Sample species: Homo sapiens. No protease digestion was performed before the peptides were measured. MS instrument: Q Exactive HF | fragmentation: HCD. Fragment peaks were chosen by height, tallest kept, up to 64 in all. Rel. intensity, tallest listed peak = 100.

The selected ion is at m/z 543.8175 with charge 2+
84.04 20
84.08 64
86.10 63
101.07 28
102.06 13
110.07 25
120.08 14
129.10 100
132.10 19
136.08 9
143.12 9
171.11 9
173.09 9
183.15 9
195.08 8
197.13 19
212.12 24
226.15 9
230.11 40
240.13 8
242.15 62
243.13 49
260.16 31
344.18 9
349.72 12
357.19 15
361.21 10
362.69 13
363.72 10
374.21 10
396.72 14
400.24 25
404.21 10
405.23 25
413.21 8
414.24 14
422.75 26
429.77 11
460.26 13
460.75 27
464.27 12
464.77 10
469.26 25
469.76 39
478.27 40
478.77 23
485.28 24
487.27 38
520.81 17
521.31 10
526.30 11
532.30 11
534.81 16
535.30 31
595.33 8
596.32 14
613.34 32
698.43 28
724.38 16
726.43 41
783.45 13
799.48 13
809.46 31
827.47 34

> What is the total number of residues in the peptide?
Residue count: 9.

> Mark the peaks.
| m/z | ion |
|---|---|
| 84.04 | imm(E-H2O) |
| 84.08 | imm(K-NH3) |
| 86.10 | imm(L/I) |
| 101.07 | imm(Q) |
| 102.06 | imm(E) |
| 132.10 | y1 |
| 230.11 | internal TQ |
| 242.15 | y2-H2O |
| 243.13 | y2-NH3 |
| 260.16 | y2 |
| 344.18 | y3-NH3 |
| 357.19 | b3 |
| 361.21 | y3 |
| 363.72 | b6++ |
| 405.23 | b7-H2O++ |
| 414.24 | b7++ |
| 469.26 | b8-H2O++ |
| 469.76 | b8-NH3++ |
| 478.27 | b8++ |
| 485.28 | b4 |
| 534.81 | prec-H2O++ |
| 535.30 | prec-NH3++ |
| 595.33 | b5-H2O |
| 596.32 | b5-NH3 |
| 613.34 | b5 |
| 698.43 | a6 |
| 726.43 | b6 |
| 799.48 | a7 |
| 809.46 | b7-H2O |
| 827.47 | b7 |

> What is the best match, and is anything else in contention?
1. REAKQLTQL, 99%